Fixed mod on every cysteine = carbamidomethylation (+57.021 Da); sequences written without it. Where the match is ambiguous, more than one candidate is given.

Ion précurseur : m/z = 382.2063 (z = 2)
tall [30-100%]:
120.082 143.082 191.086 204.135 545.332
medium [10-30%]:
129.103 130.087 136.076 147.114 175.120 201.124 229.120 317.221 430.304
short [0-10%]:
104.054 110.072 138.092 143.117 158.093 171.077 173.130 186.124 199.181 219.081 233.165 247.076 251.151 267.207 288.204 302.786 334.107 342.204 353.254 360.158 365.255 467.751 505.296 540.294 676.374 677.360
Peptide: SMDLLGK (prob. 99%)
Elemental formula: C32H58N8O11S | Theoretical neutral mass: 762.3946 Da | Explained intensity: 59% | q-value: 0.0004
Fragment assignments:
- immonium M, 104.054
- y1-H2O, 129.103
- y1-NH3, 130.087
- y1, 147.114
- y2-H2O, 186.124
- a2, 191.086
- internal-DL-CO, 201.124
- y2, 204.135
- b2, 219.081
- internal-DL, 229.120
- internal-MD, 247.076
- y3, 317.221
- b3, 334.107
- internal-DLL, 342.204
- internal-MDL, 360.158
- y4, 430.304
- y5, 545.332
- y6, 676.374

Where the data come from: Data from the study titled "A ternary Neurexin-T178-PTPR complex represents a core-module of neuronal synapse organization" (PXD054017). Species listed for the study: Mus musculus and Rattus norvegicus. Proteolysis: trypsin. The method of fragmentation was HCD.